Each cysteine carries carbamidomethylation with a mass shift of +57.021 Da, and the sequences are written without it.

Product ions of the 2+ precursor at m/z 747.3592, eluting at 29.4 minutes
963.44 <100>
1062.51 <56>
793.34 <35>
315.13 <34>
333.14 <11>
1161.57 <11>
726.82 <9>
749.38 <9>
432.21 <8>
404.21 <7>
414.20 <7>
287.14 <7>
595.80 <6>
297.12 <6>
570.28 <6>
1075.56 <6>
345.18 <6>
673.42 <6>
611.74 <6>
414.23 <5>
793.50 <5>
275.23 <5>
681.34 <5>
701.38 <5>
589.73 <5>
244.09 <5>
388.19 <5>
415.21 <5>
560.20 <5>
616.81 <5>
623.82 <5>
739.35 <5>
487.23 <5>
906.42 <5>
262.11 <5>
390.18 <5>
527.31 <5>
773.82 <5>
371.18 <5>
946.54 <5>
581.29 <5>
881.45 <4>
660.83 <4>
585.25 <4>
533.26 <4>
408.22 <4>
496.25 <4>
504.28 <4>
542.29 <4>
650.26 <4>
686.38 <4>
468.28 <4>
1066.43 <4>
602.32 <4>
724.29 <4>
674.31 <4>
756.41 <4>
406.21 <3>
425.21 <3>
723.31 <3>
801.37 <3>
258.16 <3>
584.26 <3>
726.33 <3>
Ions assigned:
425.21	y3 +YSR
793.34	y6 +ACH
906.42	y7 +I
963.44	y8 +G
1062.51	y9 +V
1161.57	y10 +V
581.29	y10²⁺
616.81	y11²⁺ +A
262.11	b3 +SSS
333.14	b4 +A
432.21	b5 +V
701.38	b8 +VGI
244.09	b3-H2O
315.13	b4-H2O
414.20	b5-H2O
570.28	b7-H2O
404.21	a5
345.18	int. SSAV
What it could be:
1. SSSAVVGIACHYSR (0.99)
Modified residues: only the fixed ones
Elemental formula: C62H100N20O21S
Mass error: -3.6 ppm
Bonds covered: 7 of 13
Source protein: Zona pellucida sperm-binding protein 3 (LOC109104305, A0A8C1R261)
Location: 221-234
Neutral mass: 1492.704 Da
Residues whose order the peaks leave open: A9-H11, Y12-R14

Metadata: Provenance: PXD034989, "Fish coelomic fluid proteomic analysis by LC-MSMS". Enzyme: trypsin. Mass spectrometer: timsTOF Pro.